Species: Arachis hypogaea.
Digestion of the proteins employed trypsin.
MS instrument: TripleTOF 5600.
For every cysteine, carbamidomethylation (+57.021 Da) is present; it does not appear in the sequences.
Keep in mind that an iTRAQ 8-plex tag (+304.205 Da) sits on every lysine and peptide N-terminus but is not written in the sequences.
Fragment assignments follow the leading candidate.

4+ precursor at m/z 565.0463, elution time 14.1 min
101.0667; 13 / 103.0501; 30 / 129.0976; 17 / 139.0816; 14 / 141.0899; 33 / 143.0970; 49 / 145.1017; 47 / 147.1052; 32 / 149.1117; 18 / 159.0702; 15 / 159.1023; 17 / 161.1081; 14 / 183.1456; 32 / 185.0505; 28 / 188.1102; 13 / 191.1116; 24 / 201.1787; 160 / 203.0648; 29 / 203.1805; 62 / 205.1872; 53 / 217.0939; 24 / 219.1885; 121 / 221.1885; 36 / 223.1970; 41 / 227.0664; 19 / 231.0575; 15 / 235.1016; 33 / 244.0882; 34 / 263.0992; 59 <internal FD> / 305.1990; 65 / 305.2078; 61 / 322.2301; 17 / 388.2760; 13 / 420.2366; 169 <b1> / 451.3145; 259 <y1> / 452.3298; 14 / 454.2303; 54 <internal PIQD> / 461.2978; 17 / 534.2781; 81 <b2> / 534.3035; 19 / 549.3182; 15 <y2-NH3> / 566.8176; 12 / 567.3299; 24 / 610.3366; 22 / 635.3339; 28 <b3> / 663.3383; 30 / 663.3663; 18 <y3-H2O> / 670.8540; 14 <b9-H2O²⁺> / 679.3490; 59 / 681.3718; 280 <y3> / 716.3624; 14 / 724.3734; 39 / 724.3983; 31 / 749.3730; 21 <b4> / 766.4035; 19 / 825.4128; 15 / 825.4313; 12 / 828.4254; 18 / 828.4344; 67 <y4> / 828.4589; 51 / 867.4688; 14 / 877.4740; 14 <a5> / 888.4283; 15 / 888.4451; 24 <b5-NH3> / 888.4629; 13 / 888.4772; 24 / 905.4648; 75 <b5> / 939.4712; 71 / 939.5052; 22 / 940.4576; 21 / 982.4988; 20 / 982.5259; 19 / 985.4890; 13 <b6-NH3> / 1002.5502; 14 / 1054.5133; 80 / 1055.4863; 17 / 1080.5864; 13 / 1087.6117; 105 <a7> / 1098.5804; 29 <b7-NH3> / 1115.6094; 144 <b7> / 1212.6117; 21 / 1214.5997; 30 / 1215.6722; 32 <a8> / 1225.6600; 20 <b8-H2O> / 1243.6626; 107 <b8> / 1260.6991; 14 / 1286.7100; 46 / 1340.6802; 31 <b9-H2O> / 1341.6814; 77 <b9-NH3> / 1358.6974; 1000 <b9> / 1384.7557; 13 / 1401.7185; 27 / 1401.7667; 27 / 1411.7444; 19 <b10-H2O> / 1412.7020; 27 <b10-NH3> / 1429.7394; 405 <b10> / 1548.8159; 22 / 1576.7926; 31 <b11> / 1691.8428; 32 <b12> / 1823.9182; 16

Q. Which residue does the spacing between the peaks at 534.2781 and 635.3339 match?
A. The residue matching the gap of 101.0558 is threonine (T), residue mass 101.0477.

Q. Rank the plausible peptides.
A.
- DNTNRPIQDAFDDK | 0.99

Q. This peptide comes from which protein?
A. non-specific serine/threonine protein kinase (Ahy_B04g073476, A0A444ZQI3), residues 1597 to 1610 (shared; other genes: 1).

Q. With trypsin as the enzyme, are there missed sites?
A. None were missed.

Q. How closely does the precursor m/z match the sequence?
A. m/z calculated: 565.0472. Resulting error: -1.5 ppm.

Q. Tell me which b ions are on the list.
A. b1, b2, b3, b4, b5, b7, b8, b9, b10, b11 and b12.